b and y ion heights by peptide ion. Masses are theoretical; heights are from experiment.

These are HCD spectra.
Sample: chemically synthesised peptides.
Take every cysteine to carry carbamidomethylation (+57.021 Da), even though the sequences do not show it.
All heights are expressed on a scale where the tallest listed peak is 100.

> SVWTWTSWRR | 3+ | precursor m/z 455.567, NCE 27
175.119 5 y(1)
187.108 6 b(2)
353.193 1 y(5)++
446.233 8 y(6)++
496.757 17 y(7)++
589.796 100 y(8)++

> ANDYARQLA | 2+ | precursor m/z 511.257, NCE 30
186.087 52 b(2)
203.139 49 y(2)
301.114 40 b(3)
346.162 6 b(6)++
410.191 8 b(7)++
487.299 20 y(4)
558.336 68 y(5)
691.316 13 b(6)
721.399 62 y(6)
819.374 44 b(7)
836.426 100 y(7)
932.458 6 b(8)
950.469 9 y(8)

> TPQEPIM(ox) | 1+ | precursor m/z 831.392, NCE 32
166.053 25 y(1)
199.108 5 b(2)
279.137 19 y(2)
327.166 23 b(3)
376.190 100 y(3)
456.209 40 b(4)
553.262 10 b(5)
666.346 8 b(6)

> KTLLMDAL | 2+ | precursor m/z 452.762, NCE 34
132.102 100 y(1)
203.139 25 y(2)
230.150 6 b(2)
294.183 1 b(5)++
318.166 3 y(3)
343.234 9 b(3)
449.206 1 y(4)
456.318 31 b(4)
587.359 16 b(5)
702.385 44 b(6)
773.423 19 b(7)

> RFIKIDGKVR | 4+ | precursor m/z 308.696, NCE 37
175.119 83 y(1)
201.645 5 y(3)++
230.156 15 y(4)++
274.187 100 y(2)
287.669 4 y(5)++
304.177 55 b(2)
387.237 2 b(6)++
402.282 9 y(3)
417.261 22 b(3)
459.304 43 y(4)
545.356 23 b(4)
574.331 49 y(5)
687.415 18 y(6)

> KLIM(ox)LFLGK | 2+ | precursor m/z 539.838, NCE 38
147.113 37 y(1)
204.134 100 y(2)
242.186 16 b(2)
251.657 4 b(4)++
317.218 53 y(3)
355.270 12 b(3)
464.287 41 y(4)
502.306 12 b(4)
577.371 24 y(5)
615.390 24 b(5)
724.406 20 y(6)
762.458 16 b(6)
837.490 22 y(7)
875.542 4 b(7)
950.574 12 y(8)

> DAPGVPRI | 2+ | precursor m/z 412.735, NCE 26
187.071 4 b(2)
319.703 100 y(6)++
385.256 11 y(3)
484.324 3 y(4)
541.346 18 y(5)
638.398 18 y(6)

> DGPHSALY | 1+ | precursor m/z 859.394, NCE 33
270.108 8 b(3)
295.165 3 y(2)
407.167 73 b(4)
494.199 77 b(5)
565.237 100 b(6)
590.293 13 y(5)
678.321 63 b(7)
687.346 13 y(6)
744.367 16 y(7)

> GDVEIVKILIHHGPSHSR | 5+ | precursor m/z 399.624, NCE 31
173.056 19 b(2)
175.119 22 y(1)
200.109 5 y(3)++
259.797 11 y(7)+++
262.151 21 y(2)
272.124 2 b(3)
292.151 3 y(5)++
305.483 9 y(8)+++
320.662 16 y(6)++
343.178 1 y(9)+++
380.872 6 y(10)+++
389.191 66 y(7)++
399.210 22 y(3)
418.567 2 y(11)+++
457.721 37 y(8)++
461.265 18 y(12)+++
486.242 14 y(4)
494.288 6 y(13)+++
514.263 21 y(9)++
531.983 2 y(14)+++
570.805 36 y(10)++
574.997 4 y(15)+++
583.295 36 y(5)
627.347 58 y(11)++
640.316 100 y(6)
691.394 30 y(12)++
740.928 15 y(13)++
777.375 51 y(7)
914.434 19 y(8)
1027.518 4 y(9)
1140.602 1 y(10)

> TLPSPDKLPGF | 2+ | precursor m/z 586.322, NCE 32
166.086 21 y(1)
215.139 23 b(2)
223.108 3 y(2)
312.192 1 b(3)
320.160 51 y(3)
387.213 78 y(7)++
430.729 13 y(8)++
433.245 10 y(4)
479.256 75 y(9)++
561.340 5 y(5)
676.366 9 y(6)
773.419 100 y(7)
852.483 9 b(8)
860.451 23 y(8)
957.504 27 y(9)

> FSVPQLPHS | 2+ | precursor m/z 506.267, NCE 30
235.108 27 b(2)
243.109 8 y(2)
339.682 72 y(6)++
340.162 47 y(3)
389.216 10 y(7)++
453.246 14 y(4)
581.304 6 y(5)
678.357 100 y(6)
777.425 11 y(7)
864.457 8 y(8)

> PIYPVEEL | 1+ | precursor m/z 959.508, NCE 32
132.102 15 y(1)
211.144 61 b(2)
261.145 2 y(2)
374.207 37 b(3)
390.187 14 y(3)
471.260 18 b(4)
570.329 8 b(5)
586.308 100 y(5)
699.371 9 b(6)
749.372 40 y(6)
828.414 7 b(7)

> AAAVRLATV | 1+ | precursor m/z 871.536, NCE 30
214.119 45 b(3)
313.187 46 b(4)
469.288 100 b(5)
559.356 18 y(5)
582.372 26 b(6)
653.409 26 b(7)
754.457 43 b(8)